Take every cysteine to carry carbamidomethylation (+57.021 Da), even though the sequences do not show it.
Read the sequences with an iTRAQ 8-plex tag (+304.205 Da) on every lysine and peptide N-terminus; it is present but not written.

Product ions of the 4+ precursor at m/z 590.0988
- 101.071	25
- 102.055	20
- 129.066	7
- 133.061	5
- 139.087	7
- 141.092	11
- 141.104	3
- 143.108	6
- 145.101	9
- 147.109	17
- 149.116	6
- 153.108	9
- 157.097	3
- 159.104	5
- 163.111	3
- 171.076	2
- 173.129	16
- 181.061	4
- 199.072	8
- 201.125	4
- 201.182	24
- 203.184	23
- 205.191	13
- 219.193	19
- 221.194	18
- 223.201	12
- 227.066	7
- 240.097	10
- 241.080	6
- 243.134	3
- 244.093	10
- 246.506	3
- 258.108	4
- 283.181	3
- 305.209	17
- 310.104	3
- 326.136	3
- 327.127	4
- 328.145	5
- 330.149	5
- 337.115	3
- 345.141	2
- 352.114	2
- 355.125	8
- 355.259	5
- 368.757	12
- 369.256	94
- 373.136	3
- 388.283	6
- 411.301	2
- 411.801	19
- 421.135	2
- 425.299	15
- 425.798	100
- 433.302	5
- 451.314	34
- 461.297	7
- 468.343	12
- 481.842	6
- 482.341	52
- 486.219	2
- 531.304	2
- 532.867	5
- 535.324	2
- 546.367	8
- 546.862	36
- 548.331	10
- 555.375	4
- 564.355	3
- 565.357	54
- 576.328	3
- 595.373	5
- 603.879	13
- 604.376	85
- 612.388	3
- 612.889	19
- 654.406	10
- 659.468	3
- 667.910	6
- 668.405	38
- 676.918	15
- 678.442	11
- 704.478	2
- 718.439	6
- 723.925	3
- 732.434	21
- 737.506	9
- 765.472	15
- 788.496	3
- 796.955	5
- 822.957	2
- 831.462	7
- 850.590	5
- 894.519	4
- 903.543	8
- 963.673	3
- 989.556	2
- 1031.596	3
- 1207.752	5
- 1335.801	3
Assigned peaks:
- 451.314: y(1)
- 565.357: y(2)
- 283.181: y(2)++
- 678.442: y(3)
- 765.472: y(4)
- 894.519: y(5)
- 737.506: b(1)
- 369.256: b(1)++
- 850.590: b(2)
- 425.798: b(2)++
- 963.673: b(3)
- 482.341: b(3)++
- 546.862: b(4)++
- 1207.752: b(5)
- 604.376: b(5)++
- 1335.801: b(6)
- 668.405: b(6)++
- 732.434: b(7)++
- 796.955: b(8)++
- 433.302: y(1)-H2O
- 548.331: y(2)-NH3
- 595.373: b(5)-H2O++
- 723.925: b(7)-NH3++
- 831.462: b(9)-H2O++
- 240.097: internal-QE-H2O
- 243.134: internal-IE
- 244.093: internal-DQ
- 258.108: internal-QE
- 355.125: internal-EDQ-H2O
- 373.136: internal-EDQ
- 486.219: internal-IEDQ
- 101.071: immonium Q
- 102.055: immonium E
- 305.209: tag ion
Assignment: KIIEDQQESLNK
Assignment confidence: 99%
Modified residues: only the fixed ones
Chemical formula: C82[13C]21H177N26[15N]3O32
Monoisotopic mass: 2356.3730 Da
Precursor mass error: -2.9 ppm
Intensity explained: 59%
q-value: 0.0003

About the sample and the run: Biological source: Capra hircus. Digested with trypsin. Spectra were acquired on Q Exactive HF.